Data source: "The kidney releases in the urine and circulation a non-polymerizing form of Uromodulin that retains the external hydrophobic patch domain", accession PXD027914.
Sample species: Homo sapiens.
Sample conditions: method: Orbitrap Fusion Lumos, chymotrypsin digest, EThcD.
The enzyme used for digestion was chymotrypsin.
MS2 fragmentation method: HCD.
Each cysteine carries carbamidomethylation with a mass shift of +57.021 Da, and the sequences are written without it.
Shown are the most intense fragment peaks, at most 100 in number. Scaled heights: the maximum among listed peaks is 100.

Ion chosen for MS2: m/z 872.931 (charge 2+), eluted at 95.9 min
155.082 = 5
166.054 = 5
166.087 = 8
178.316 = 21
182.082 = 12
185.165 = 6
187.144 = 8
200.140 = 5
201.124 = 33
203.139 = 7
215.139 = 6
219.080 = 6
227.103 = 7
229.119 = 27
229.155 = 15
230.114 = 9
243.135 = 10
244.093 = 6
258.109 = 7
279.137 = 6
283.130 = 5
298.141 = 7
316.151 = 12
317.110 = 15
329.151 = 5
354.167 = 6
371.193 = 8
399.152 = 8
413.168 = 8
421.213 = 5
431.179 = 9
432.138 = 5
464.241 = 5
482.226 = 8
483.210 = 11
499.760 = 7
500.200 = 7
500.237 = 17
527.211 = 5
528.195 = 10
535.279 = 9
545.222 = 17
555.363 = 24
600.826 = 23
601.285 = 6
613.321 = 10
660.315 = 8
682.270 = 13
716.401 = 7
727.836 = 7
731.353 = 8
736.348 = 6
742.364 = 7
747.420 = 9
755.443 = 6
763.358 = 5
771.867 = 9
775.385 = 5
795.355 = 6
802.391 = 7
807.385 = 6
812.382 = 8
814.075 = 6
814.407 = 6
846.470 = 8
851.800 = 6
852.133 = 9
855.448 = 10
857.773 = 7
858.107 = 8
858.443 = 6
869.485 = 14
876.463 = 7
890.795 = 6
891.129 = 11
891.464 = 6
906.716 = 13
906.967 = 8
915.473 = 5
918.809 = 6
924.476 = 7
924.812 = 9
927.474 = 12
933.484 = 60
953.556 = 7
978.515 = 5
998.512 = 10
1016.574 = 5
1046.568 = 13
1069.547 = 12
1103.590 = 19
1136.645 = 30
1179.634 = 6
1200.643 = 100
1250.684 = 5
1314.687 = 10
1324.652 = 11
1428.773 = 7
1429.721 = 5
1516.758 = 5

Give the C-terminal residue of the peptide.
Leucine or isoleucine, symbol L/I.

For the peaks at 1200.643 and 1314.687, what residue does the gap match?
The observed gap, 114.044, agrees with the residue mass of asparagine (N), 114.043.

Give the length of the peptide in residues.
Peptide length = 17 residues.

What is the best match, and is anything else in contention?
{"DLSDNPGLGERGLM(ox)AAL": "99%"}

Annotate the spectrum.
155.082 internal-PG; 201.124 a_2; 203.139 y_2; 219.080 internal-M(ox)A; 229.119 b_2; 298.141 b_3-18; 316.151 b_3; 317.110 internal-SDN; 413.168 b_4-18; 421.213 y_4; 431.179 b_4; 527.211 b_5-18; 528.195 b_5-17; 545.222 b_5; 600.826 y_12^2; 682.270 b_7-17; 727.836 b_14-17^2; 736.348 b_14^2; 747.420 y_7; 763.358 b_15-17^2; 771.867 b_15^2; 795.355 b_8-17; 807.385 b_16^2; 812.382 b_8; 869.485 y_9-64; 876.463 y_8; 915.473 y_9-18; 933.484 y_9; 1046.568 y_10; 1103.590 y_11; 1136.645 y_12-64; 1200.643 y_12; 1250.684 y_13-64; 1314.687 y_13; 1324.652 b_13; 1429.721 y_14; 1516.758 y_15

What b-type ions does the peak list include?
b2, b3, b4, b5, b8, b13, b14, b15 and b16.

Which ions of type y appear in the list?
y2, y4, y7, y8, y9, y10, y11, y12, y13, y14 and y15.